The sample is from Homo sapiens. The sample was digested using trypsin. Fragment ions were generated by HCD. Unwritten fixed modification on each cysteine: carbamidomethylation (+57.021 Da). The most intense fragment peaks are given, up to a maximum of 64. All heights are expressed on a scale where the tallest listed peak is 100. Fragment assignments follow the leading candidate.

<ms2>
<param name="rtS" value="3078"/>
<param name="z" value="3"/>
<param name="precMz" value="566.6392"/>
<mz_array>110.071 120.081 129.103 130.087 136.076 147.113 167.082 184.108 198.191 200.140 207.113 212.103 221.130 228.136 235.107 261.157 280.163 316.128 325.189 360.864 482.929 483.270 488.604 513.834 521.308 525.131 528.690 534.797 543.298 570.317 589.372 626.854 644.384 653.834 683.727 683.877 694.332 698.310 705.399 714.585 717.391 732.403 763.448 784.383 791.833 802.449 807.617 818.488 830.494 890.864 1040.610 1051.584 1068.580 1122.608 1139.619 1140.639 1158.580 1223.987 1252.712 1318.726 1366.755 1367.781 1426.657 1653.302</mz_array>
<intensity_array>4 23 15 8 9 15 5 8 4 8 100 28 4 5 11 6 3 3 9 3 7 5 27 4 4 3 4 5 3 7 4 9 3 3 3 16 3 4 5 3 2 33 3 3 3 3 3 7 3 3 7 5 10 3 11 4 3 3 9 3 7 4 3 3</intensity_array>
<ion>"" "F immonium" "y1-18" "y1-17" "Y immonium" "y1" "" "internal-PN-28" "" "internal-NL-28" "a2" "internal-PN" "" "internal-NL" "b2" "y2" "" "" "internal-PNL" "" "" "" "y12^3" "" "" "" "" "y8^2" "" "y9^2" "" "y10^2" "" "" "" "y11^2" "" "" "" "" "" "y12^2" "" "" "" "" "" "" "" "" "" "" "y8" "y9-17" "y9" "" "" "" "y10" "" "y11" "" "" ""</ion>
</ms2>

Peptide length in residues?
Residues: 14.

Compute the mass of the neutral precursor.
Subtract 1.00728 from the m/z and multiply the result by 3: 1696.896 Da.

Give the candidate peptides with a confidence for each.
SFPNLAFIRLN[Deamidated]YNK
Reliability: 85%
Alternative assignments: SFPNLAFIRLNYN[Deamidated]K [15%]